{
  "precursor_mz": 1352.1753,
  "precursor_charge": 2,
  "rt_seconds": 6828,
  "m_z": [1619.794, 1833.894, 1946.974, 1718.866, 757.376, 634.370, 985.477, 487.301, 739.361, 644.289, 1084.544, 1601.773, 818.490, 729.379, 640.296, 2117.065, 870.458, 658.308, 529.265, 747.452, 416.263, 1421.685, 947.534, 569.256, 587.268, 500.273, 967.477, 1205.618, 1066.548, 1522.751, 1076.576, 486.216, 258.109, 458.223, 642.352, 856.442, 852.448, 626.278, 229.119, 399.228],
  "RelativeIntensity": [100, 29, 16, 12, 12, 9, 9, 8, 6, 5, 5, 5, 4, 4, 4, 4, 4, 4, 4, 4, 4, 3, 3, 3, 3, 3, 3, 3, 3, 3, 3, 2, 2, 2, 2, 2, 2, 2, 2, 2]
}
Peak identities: y3 = 416.26; y4 = 487.30; y5 = 634.37; y6 = 747.45; y7 = 818.49; y8 = 947.53; y9 = 1076.58; y10 = 1205.62; y12 = 1421.69; y13 = 1522.75; y14 = 1619.79; y15 = 1718.87; y16 = 1833.89; y17 = 1946.97; y19 = 2117.07; b2 = 229.12; b5 = 486.22; b6 = 587.27; b7 = 644.29; b8 = 757.38; b9 = 870.46; b10 = 985.48; b11 = 1084.54; y14-H2O = 1601.77; b6-H2O = 569.26; b7-H2O = 626.28; b8-H2O = 739.36; b9-H2O = 852.45; b10-H2O = 967.48; b11-H2O = 1066.55; a5 = 458.22; a8 = 729.38; internal EAG = 258.11; internal GLID = 399.23
Suggested sequence: VEAGETGLIDVPTSEEEEALFAQIR
ID confidence: confident, 99%
Modifications: none
Molecular formula: C117H187N29O44
Theoretical neutral mass: 2702.3287 Da
Cleavages seen: 18 of 24
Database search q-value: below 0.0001
Protein: Adenosylhomocysteinase (ahcY, A1B5H5)
Position in protein: 142-166
Organism: Paracoccus denitrificans
Residues the ladder does not order: V1-E2, A3-E5, S14-E15, Q23-R25

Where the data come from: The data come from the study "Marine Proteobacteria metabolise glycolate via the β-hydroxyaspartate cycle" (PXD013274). Sample source (organism): Paracoccus denitrificans PD1222. Conditions of this sample: strain: PD1222; material: cells; time: mid-exponential phase; extract: SDS lysate, tryptic peptides (SP3). The digest was prepared with trypsin. Run on Q Exactive.